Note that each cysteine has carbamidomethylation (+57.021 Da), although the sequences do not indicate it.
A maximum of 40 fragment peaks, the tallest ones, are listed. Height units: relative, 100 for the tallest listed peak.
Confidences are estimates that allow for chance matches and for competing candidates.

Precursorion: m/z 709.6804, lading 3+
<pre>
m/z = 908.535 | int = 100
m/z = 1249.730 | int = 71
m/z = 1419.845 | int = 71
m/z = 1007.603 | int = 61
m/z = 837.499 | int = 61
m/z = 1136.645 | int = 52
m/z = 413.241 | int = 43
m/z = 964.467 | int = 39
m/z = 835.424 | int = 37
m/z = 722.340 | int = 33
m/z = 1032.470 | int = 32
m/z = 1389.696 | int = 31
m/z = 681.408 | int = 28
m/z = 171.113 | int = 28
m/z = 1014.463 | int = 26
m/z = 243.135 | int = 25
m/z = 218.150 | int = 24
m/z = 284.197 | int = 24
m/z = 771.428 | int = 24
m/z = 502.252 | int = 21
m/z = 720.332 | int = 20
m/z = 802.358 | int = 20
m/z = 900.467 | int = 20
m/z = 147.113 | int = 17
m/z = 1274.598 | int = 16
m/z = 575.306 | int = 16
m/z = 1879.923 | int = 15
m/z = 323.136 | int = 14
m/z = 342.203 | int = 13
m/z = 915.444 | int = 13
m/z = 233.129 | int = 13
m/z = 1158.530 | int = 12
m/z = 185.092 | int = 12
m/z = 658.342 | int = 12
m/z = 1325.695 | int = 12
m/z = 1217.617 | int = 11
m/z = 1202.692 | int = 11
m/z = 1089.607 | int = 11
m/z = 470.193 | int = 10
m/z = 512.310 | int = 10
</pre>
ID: ETQELHPNTLELM(ox)EEVAK - 90%
Modified residues: oxidation on M13
Error: -0.4 ppm
Bond coverage: 7 of 17
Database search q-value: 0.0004
From protein: Isoleucine--tRNA ligase (ileS, A0A7H8U9I7)
Protein positions: 481-498
Taxon: Enterobacter cloacae
Order taken from the database: E1-H6, P7-L10, E14-V16
Peak labels: 147.113 = y1 | 218.150 = y2 | 575.306 = y5 | 722.340 = y6 | 835.424 = y7 | 964.467 = y8 | 1389.696 = y12 | 658.342 = y6-CH4SO | 771.428 = y7-CH4SO | 900.467 = y8-CH4SO | 1325.695 = y12-CH4SO | 1879.923 = y16-NH3 | 470.193 = b4-H2O | 720.332 = b6-H2O | 1032.470 = b9-H2O | 1274.598 = b11-H2O

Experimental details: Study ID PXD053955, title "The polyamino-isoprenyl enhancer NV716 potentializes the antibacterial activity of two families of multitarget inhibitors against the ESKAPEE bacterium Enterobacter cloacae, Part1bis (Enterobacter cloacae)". The sample was taken from Enterobacter cloacae. Sample conditions: strain: ATCC 23355; material: cell lysate; extract: streptavidin enrichment of click-labelled proteins. Protein digestion was performed with trypsin. The instrument in this experiment was Q Exactive Plus. Processing: isotope clusters collapsed and converted to charge 1; other peaks left as measured.